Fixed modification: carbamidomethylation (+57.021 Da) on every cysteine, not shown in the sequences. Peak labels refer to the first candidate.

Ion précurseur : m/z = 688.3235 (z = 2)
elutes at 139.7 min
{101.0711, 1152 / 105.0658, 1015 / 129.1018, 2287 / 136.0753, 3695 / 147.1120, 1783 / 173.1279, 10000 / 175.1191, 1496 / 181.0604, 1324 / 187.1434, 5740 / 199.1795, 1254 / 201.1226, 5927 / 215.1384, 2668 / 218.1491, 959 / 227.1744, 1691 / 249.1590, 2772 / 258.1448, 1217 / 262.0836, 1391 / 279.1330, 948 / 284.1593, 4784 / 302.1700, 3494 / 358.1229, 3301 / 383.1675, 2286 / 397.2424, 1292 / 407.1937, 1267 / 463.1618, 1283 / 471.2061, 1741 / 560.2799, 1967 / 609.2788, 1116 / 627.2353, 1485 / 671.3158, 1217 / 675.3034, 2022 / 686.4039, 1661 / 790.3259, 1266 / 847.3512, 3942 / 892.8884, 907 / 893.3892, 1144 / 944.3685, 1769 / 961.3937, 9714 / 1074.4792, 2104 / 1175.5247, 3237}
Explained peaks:
- a(2), 173.1279
- y(1), 175.1191
- int TI-CO, 187.1434
- b(2), 201.1226
- int TI, 215.1384
- b(3)-H2O, 284.1593
- b(3), 302.1700
- b(4)-H2O, 397.2424
- y(5), 560.2799
- y(6), 675.3034
- y(7), 790.3259
- y(8), 847.3512
- y(9)-NH3, 944.3685
- y(9), 961.3937
- y(10), 1074.4792
- y(11), 1175.5247
Likeliest peptide: TVTINGDDAENAR
Posterior probability: 99%
Theoretical neutral mass: 1374.6375 Da
Explained intensity: 61%
Protein match: ADP-sugar pyrophosphatase (NUDT5, Q9UKK9)
Residues: 145-157
Order not fixed by the main ion series: T1-V2, A9-A12

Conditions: Derived from Homo sapiens. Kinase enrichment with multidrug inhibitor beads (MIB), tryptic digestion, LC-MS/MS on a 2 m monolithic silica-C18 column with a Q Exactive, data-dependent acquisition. The data were collected using HCD fragmentation.